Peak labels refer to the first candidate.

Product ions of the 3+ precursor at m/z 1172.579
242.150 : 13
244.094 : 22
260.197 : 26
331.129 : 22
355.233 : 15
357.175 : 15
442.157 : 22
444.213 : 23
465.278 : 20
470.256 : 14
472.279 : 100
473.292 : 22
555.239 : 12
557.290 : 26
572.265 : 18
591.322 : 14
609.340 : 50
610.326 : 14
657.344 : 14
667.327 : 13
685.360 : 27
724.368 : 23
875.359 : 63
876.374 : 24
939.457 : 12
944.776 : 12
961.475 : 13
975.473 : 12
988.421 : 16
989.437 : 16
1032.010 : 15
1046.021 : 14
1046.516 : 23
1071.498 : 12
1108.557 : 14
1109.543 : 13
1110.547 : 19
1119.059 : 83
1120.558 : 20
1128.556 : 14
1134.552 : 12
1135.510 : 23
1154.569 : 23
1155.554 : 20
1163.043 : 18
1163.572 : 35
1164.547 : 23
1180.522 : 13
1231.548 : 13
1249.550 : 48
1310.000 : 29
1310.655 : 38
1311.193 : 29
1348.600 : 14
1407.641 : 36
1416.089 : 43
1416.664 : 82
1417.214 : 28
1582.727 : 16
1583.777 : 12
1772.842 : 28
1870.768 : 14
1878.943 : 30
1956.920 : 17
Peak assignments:
260.197  y2+
355.233  b3+
357.175  int LQD
470.256  b4+
472.279  y4+
557.290  b5+
591.322  y5-H2O+
609.340  y5+
685.360  b7+
724.368  y6+
875.359  y7+
988.421  y8+
1135.510  y9+
1231.548  y10-H2O+
1249.550  y10+
1348.600  y11+
1407.641  y25-NH3++
Best candidate: LLQDSGAPDGTLNIIHGQHEAVNFIC(+47.98)DHPDIK
Confidence: possible, 40%
Measured neutral mass: 3514.715 Da

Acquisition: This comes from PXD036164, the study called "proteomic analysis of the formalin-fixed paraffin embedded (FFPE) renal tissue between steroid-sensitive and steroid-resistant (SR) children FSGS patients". In terms of species, the sample is from Homo sapiens. Recorded for this sample: material: kidney biopsy, formalin-fixed paraffin-embedded; clinical group: focal segmental glomerulosclerosis (children). Digestion of the proteins employed trypsin. Fragmentation was carried out by HCD, with Q Exactive HF as the instrument.